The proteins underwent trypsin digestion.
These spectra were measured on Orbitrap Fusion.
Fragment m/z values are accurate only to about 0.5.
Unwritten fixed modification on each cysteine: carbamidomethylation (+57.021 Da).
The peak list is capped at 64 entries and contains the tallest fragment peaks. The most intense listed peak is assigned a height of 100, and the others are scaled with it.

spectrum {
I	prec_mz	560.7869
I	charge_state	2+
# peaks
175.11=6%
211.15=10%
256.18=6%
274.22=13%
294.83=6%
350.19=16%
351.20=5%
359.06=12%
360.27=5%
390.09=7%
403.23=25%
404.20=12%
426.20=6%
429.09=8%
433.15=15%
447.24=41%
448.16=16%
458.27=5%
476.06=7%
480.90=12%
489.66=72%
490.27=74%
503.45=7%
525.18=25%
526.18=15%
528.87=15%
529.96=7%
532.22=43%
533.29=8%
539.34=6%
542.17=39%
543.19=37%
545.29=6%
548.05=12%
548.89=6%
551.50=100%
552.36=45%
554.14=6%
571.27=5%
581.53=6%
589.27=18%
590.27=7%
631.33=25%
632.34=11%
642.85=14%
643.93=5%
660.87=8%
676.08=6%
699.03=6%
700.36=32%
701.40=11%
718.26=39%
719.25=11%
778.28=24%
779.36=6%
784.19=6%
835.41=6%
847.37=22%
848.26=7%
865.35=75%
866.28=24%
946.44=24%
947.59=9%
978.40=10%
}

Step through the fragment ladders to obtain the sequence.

Precursor m/z 560.7869, charge 2+, neutral mass 1119.559 Da.

y ions, from the C-terminus, starting at water plus a proton (19.018):
y1 175.11: +156.09 = R
y2 274.22: +99.11 = V
y3 403.23: +129.01 = E
y4 532.22: +128.99 = E
y5 631.33: +99.11 = V
y6 778.28: +146.95 = a gap consistent with F, or M(+15.99)
y7 865.35: +87.07 = S
y8 978.40: +113.05 = L/I
From the last y ion to the whole peptide (MH+): 142.17 = a gap consistent with A + A

The b series is read from the N-terminus and starts from a proton (1.007):
b(n) 589.27: +588.26 = residues left unassigned
b(n) 718.26: +128.99 = E
b(n) 847.37: +129.11 = E
b(n) 946.44: +99.07 = V
What remains between the final b ion and the whole peptide (MH+, less water)? 156.12 = R

The steps fix {142.17}LS{146.95}VEEVR, where a mass stands for residues that they leave open. L is written for L/I.

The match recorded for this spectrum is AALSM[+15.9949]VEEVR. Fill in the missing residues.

142.17 Da is AA, whose residues add up to 142.074.
146.95 Da is M[+15.9949], whose residues add up to 147.035.
Whole peptide: calculated 1119.559 Da, measured 1119.559.

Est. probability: 99%
Peak labels:
175.11: y1
274.22: y2
403.23: y3
433.15: y7++
480.90: y8-H2O++
489.66: y8++
525.18: y9++
532.22: y4
533.29: y4 iso1
551.50: p-H2O++
571.27: b6-H2O
589.27: b6
590.27: b6 iso1
631.33: y5
632.34: y5 iso1
700.36: b7-H2O
701.40: b7-H2O iso1
718.26: b7
719.25: b7 iso1
778.28: y6
779.36: y6 iso1
847.37: b8
848.26: b8 iso1
865.35: y7
866.28: y7 iso1
946.44: b9
947.59: b9 iso1
978.40: y8